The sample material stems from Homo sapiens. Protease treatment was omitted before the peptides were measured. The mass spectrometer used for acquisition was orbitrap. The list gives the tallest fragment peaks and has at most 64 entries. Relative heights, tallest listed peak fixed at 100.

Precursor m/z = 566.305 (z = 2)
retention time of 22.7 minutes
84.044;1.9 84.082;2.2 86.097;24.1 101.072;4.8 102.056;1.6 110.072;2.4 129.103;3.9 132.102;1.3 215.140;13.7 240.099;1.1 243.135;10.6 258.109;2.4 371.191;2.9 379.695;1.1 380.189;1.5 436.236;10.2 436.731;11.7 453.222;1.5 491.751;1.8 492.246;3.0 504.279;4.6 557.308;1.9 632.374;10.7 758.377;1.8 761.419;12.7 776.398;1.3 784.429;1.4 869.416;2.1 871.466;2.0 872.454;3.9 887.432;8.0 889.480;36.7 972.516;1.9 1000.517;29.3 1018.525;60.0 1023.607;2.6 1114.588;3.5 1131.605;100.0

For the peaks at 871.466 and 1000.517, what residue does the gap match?
The residue matching the gap of 129.051 is glutamate (E), residue mass 129.043.

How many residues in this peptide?
A total of 9 residues.

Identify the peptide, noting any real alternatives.
IEQEKRSEI [very high, 99%]

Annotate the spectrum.
Imm-E-18 = 84.044; Imm-K-17 = 84.082; Imm-L/I = 86.097; Imm-Q = 101.072; Imm-E = 102.056; y1 = 132.102; a2 = 215.140; internal EQ-18 = 240.099; b2 = 243.135; internal EQ = 258.109; b3 = 371.191; b7(2+) = 436.236; y7-17(2+) = 436.731; b8-18(2+) = 491.751; b8-17(2+) = 492.246; y4 = 504.279; y5 = 632.374; y6 = 761.419; b6 = 784.429; b7 = 871.466; y7-17 = 872.454; y7 = 889.480; a8 = 972.516; b8 = 1000.517; y8 = 1018.525; p = 1131.605

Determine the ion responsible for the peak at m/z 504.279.
That's y4 at m/z 504.279, in other words the last 4 residues (RSEI), charge 1+.

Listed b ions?
b2, b3, b6, b7 and b8.

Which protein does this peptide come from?
Thymosin beta-10 (TMSB10, P63313), residues 35 to 43.

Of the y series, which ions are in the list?
y1, y4, y5, y6, y7 and y8.